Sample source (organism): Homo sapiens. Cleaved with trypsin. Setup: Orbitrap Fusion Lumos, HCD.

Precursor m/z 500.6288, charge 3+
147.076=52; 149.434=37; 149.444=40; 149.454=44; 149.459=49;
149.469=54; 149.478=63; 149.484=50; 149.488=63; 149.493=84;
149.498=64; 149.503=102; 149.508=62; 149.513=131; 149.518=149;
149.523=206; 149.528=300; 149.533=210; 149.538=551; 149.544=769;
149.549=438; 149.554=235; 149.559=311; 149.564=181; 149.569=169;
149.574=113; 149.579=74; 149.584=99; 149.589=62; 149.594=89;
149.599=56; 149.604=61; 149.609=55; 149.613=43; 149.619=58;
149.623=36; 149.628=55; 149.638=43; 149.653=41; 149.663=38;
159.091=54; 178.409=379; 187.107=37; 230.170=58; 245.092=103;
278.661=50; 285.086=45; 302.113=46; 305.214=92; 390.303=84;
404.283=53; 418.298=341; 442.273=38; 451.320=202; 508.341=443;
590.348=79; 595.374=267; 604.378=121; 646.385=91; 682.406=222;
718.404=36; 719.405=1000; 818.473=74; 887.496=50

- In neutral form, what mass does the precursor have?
  1498.865 Da, from (m/z − 1.00728) × 3.

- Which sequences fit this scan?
  [TMTpro]-IWDVSSGK[TMTpro], 99%

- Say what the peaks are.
  159.09 -> imm W; 305.21 -> intact tag; 390.30 -> a1; 418.30 -> b1; 451.32 -> y1; 508.34 -> y2; 595.37 -> y3; 604.38 -> b2; 682.41 -> y4; 719.41 -> b3; 818.47 -> b4; 887.50 -> b5-H2O

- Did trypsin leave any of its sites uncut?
  Zero missed sites.